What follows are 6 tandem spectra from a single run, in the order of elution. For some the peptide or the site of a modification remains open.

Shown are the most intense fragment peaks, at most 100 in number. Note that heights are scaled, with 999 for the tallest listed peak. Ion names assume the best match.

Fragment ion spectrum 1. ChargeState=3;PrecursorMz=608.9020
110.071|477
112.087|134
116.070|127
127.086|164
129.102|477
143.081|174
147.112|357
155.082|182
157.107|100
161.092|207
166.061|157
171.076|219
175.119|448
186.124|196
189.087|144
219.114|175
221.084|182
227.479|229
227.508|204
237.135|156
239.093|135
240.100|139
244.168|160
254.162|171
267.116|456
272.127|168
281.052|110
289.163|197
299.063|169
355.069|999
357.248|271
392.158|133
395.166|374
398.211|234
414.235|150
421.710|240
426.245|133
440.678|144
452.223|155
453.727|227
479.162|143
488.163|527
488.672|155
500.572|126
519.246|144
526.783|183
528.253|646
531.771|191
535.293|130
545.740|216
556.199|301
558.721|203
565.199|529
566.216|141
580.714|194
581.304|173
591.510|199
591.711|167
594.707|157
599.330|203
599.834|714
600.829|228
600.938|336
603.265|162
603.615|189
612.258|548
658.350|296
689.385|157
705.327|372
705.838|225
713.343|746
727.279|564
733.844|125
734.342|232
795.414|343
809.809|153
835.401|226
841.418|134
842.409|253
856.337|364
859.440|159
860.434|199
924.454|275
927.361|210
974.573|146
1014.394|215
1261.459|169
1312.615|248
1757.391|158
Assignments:
m/z 110.07: imm(H)
m/z 112.09: imm(R-17)
m/z 157.11: y1-18
m/z 161.09: a2
m/z 171.08: b2-18
m/z 175.12: y1
m/z 189.09: b2
m/z 289.16: y2
m/z 440.68: b8-18^2+
m/z 452.22: y3
m/z 612.26: y4
m/z 727.28: y5
m/z 809.81: y13-18^2+
m/z 856.34: y6
m/z 927.36: y7
m/z 1014.39: y8
m/z 1261.46: y10
Proposed peptide: STHTHSC(cam)SAEDC(cam)YNR, probability 99%
Bond coverage: 10 of 14
Protein's organism: Bos taurus

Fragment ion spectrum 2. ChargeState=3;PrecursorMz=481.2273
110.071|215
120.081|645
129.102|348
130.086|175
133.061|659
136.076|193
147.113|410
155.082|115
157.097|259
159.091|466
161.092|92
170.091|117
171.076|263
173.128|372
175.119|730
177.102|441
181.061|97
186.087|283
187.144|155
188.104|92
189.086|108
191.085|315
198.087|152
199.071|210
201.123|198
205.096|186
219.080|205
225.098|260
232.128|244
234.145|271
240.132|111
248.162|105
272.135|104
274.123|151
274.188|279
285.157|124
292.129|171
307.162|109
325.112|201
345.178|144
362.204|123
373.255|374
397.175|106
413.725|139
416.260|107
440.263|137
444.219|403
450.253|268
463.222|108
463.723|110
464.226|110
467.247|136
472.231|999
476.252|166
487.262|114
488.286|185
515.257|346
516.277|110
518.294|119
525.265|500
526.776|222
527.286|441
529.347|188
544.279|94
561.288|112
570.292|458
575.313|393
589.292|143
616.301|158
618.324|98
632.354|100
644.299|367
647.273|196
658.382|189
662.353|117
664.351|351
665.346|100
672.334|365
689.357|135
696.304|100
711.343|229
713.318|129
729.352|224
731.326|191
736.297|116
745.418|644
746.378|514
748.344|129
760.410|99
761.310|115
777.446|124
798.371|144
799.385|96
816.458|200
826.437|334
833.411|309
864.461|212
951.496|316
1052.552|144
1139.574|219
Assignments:
m/z 129.10: y1-18
m/z 130.09: y1-17
m/z 136.08: imm(Y)
m/z 147.11: y1
m/z 159.09: imm(W)
m/z 234.15: y2
m/z 345.18: y3-17
m/z 362.20: y3
m/z 444.22: b4
m/z 487.26: a5
m/z 515.26: b5
m/z 525.27: y4
m/z 616.30: a6
m/z 644.30: b6
m/z 711.34: y5
m/z 713.32: b7-18
m/z 731.33: b7
m/z 798.37: y6
Proposed peptide: SRAEAESWYQSK, probability 99%
Bond coverage: 8 of 11

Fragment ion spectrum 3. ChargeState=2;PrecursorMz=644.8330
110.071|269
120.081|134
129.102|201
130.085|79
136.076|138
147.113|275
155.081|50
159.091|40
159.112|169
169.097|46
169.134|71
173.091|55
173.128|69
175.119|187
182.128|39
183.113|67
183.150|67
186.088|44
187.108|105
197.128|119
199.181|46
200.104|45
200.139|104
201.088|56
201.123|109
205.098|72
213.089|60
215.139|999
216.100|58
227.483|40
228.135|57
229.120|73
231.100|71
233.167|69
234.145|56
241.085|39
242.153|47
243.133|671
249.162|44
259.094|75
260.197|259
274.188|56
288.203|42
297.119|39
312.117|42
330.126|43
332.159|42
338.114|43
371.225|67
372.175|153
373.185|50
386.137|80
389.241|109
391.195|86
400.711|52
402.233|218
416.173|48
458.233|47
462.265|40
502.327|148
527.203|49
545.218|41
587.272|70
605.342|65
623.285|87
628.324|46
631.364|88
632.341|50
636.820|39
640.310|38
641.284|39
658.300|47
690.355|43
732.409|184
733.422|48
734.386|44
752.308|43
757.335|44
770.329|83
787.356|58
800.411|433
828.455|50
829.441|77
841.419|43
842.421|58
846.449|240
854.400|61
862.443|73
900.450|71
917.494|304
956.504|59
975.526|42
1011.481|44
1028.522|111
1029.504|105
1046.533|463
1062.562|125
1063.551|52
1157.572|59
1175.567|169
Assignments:
m/z 175.12: y1
m/z 215.14: a2
m/z 216.10: GSA internal
m/z 243.13: b2
m/z 274.19: y2
m/z 458.23: b5
m/z 734.39: y6
m/z 1028.52: y10-18
m/z 1029.50: y10-17
m/z 1046.53: y10
m/z 1157.57: y11-18
m/z 1175.57: y11
Proposed peptide: LEGSAPTDMLVR, probability 70%; other, probability 30%

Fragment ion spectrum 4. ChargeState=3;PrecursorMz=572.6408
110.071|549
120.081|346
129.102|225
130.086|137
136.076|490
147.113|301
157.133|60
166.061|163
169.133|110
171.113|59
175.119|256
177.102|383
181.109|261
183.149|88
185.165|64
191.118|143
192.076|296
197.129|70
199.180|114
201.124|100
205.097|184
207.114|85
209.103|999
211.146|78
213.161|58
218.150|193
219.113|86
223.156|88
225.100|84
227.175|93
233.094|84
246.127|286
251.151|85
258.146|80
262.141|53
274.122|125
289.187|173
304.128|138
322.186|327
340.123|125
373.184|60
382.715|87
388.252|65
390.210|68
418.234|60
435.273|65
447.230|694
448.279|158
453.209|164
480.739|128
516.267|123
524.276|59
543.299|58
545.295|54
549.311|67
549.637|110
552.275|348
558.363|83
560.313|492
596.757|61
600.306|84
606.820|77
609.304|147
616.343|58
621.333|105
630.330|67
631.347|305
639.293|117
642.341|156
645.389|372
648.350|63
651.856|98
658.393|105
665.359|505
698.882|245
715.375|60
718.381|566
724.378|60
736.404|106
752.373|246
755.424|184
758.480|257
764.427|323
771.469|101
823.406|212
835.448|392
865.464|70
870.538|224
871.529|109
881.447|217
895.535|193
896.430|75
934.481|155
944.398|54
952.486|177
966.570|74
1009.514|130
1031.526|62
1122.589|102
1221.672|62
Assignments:
m/z 110.07: imm(H)
m/z 136.08: imm(Y)
m/z 175.12: y1
m/z 225.10: b2
m/z 258.15: LGS internal
m/z 340.12: b3
m/z 373.18: y3-17
m/z 382.72: b7^2+
m/z 390.21: y3
m/z 418.23: b8^2+
m/z 447.23: y4
m/z 453.21: b4
m/z 552.28: b5
m/z 560.31: y5
m/z 631.35: y6
m/z 665.36: b6
m/z 718.38: y7
m/z 764.43: b7
m/z 881.45: y8
m/z 934.48: y9-18
m/z 952.49: y9
Proposed peptide: SHDIVLVAYSALGSQR, probability 99%
Bond coverage: 13 of 15
Probable second peptide in the scan: AHLLADMAHISGLVAAK (3+), giving y1 147.11, b2 209.10, y2 218.15, y3 289.19, b3 322.19, y4 388.25, b4 435.27, y6 558.36, b6 621.33, y7 645.39, b7 752.37, y8 758.48, b8 823.41, y9 895.54, y10 966.57

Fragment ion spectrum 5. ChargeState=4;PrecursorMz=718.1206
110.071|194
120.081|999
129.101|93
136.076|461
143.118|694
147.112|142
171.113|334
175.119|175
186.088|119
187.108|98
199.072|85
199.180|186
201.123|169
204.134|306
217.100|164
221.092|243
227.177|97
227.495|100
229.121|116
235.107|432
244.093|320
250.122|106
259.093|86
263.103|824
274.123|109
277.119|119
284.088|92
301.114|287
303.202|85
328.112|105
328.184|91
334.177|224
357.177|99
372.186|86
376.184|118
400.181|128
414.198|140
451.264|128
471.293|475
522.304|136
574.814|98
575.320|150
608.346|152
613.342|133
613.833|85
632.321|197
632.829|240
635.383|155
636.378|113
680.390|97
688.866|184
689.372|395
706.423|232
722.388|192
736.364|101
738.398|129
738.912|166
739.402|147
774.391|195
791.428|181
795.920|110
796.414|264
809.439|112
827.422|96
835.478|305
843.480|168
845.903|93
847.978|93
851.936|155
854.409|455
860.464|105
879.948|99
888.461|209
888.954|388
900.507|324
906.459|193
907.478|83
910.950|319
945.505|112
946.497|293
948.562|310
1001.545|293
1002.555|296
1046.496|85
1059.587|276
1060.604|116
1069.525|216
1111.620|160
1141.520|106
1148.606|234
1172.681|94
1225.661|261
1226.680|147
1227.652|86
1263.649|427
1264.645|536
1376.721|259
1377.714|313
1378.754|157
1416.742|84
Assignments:
m/z 110.07: imm(H)
m/z 120.08: imm(F)
m/z 129.10: y1-18
m/z 136.08: imm(Y)
m/z 143.12: a2
m/z 147.11: y1
m/z 171.11: b2
m/z 357.18: LEN internal
m/z 414.20: b4
m/z 471.29: y4
m/z 608.35: y5
m/z 613.34: y10^2+
m/z 722.39: y6
m/z 827.42: y14^2+
m/z 835.48: y7
m/z 888.46: b8-18
m/z 906.46: b8
m/z 948.56: y8
m/z 1069.53: b9
m/z 1111.62: y9
m/z 1225.66: y10
m/z 1378.75: y12-17
Proposed peptide: GLENLHLEYFEEAVNYLLNHPQVK, probability 99%
Bond coverage: 13 of 23
Protein's organism: Bos taurus

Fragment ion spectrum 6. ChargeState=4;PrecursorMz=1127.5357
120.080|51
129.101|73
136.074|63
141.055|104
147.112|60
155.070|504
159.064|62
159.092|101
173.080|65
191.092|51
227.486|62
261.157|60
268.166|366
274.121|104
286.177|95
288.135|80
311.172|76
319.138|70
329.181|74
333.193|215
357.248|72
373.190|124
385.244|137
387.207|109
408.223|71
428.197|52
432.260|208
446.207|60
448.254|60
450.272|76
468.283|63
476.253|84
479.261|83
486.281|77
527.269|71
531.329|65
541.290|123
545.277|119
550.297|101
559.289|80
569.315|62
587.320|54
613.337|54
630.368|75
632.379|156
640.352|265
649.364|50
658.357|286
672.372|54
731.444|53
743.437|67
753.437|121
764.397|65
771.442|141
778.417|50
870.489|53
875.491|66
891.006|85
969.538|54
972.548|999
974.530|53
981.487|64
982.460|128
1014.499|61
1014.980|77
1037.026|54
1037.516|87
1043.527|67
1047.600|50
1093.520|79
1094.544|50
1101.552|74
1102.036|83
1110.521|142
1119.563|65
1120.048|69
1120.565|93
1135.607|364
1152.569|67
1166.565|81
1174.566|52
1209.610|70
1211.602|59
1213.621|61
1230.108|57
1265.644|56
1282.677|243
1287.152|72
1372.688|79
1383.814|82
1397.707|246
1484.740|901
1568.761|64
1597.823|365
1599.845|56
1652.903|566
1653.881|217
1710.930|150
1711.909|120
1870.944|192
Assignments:
m/z 120.08: imm(F)
m/z 129.10: y1-18
m/z 136.07: imm(Y)
m/z 147.11: y1
m/z 261.16: y2
m/z 408.22: y3
m/z 479.26: y4
m/z 541.29: b9-17^2+
m/z 550.30: y5
m/z 649.36: y6
m/z 764.40: y7
m/z 778.42: b13^2+
m/z 870.49: b7
m/z 969.54: b8
m/z 982.46: y9
m/z 1037.03: b18^2+
m/z 1101.55: b19^2+
m/z 1110.52: y10
m/z 1209.61: y11
m/z 1213.62: b10
m/z 1230.11: b21^2+
m/z 1372.69: b24^2+
Proposed peptide: KLQIQC(cam)VVEDDKVGTDMLEEQITAFDEYVQSMDVAAFNK, probability 90%
Bond coverage: 18 of 38
Probable second peptide in the scan: ATLVC(cam)LISDFYPGSVTVVWK (2+), giving b3 286.18, y2 333.19, b4 385.24, y3 432.26, y4 531.33, b5 545.28, y5 632.38, b6 658.36, y6 731.44, b7 771.44, y9 972.55, b10 1120.57, y11 1282.68, y12 1397.71, y13 1484.74, y14 1597.82, y16 1870.94

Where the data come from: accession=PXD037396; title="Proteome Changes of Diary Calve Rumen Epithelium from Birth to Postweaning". The sample was sourced from Bos taurus. The study follows how the rumen epithelium of dairy calves changes in protein make-up from birth to after weaning. Male Holstein calves were sampled at day 0, 30, 60 and 90 of age, five per age. Their rumen epithelium was profiled by label-free shotgun proteomics. Sample details: strain: Holstein; material: rumen epithelium. Protease: trypsin. Fragmentation was carried out by HCD, with Q Exactive HF as the instrument.